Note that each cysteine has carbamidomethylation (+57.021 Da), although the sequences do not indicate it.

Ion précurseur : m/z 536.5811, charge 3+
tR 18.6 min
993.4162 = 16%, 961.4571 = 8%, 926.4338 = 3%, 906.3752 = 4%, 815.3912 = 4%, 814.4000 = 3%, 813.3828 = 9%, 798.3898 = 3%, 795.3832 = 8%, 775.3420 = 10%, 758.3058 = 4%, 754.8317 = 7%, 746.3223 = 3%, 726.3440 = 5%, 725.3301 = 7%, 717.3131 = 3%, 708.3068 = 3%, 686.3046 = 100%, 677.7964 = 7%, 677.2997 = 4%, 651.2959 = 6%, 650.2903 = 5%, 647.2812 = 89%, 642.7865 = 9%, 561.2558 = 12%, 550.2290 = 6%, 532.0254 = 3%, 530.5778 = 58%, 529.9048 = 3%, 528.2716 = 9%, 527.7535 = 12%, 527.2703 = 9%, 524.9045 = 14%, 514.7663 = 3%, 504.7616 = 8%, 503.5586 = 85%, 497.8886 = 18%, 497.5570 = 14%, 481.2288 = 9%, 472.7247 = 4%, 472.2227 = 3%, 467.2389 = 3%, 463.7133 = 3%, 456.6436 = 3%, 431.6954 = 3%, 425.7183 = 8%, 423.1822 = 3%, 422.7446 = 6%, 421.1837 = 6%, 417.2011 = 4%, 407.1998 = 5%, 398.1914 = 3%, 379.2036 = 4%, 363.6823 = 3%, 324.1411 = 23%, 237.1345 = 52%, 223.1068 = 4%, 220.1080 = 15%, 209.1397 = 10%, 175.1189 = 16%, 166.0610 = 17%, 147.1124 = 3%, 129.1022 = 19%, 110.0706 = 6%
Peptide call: VHSYKSMQPEMDR, probability 0.99
Monoisotopic mass: 1606.7232 Da | Mass error: -1.1 ppm | Neutral mass: 1606.721 Da | Order not shown by the fragments: M11-D12
Labelled peaks:
686.3046	y11 2+
647.2812	y5
503.5586	y12 3+
530.5778	p-H2O 3+
237.1345	b2
324.1411	y5 2+
175.1189	y1
993.4162	y8
561.2558	y9 2+
775.3420	y6
209.1397	a2
642.7865	y10 2+
481.2288	b8 2+
961.4571	b8
754.8317	y12 2+
677.7964	y11-NH3 2+
550.2290	y4
110.0706	immonium H
421.1837	y3
651.2959	b11-NH3 2+
472.7247	b8-NH3 2+
417.2011	b7 2+
758.3058	y6-NH3
677.2997	y11-H2O 2+
906.3752	y7
815.3912	b7-H2O
472.2227	b8-H2O 2+
746.3223	y12-NH3 2+
708.3068	b12-H2O 2+
717.3131	b12 2+

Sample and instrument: The sample: run type: standard. The data were collected using HCD fragmentation. The peptides are synthetic standards.